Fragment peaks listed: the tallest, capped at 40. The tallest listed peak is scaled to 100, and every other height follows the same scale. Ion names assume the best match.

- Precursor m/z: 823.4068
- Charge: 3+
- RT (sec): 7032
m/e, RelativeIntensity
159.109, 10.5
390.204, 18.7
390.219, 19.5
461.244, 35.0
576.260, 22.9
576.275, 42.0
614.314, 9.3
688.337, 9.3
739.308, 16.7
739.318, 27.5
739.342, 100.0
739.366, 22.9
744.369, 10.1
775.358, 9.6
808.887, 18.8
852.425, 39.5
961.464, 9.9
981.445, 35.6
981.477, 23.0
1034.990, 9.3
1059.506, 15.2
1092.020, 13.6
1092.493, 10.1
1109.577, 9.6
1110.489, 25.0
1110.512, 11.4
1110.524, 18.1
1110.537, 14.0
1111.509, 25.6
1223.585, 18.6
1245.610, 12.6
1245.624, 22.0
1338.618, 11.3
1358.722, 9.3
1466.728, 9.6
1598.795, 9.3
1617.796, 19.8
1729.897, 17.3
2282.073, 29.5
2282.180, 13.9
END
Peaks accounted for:
| m/z | ion |
|---|---|
| 739.342 | y7 |
| 576.275 | y6 |
| 852.425 | y8 |
| 461.244 | y5 |
| 2282.073 | y20 |
| 981.477 | y9 |
| 808.887 | b14^2 |
| 390.204 | y4 |
| 1223.585 | y11 |
| 1110.524 | b20-17^2 |
| 1729.897 | b15 |
| 1059.506 | b19-18^2 |
| 1092.020 | y19^2 |
| 1245.610 | b11 |
| 1110.512 | y10 |
| 1338.618 | y12 |
| 744.369 | b13^2 |
| 1092.493 | y10-18 |
| 961.464 | y17^2 |
| 775.358 | b7 |
| 1466.728 | y13 |
| 1358.722 | b12 |
| 1598.795 | b14-18 |
| 614.314 | b11-18^2 |
| 1034.990 | y18^2 |
ID: SVVNM[Oxidation]DLVQKDIEELYDAGTGR
Posterior probability: 0.99
Molecular formula: C104H170N28O39S | Matched intensity: 63% | Backbone bonds with an ion: 15 of 21 | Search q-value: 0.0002 | From protein: Annexin (D915_000997, A0A4E0S3V8) | Protein positions: 200-221 | Observed mass: 2467.199 Da | Residues whose order the peaks leave open: S1-V2, D6-L7, V8-Q9, G19-R22

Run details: The analysed material came from Fasciola hepatica. Recorded for this sample: material: extracellular vesicles from excretory-secretory products; time: adult stage, 5 h culture; extract: gravity flow dialysis isolation. Protease used: trypsin.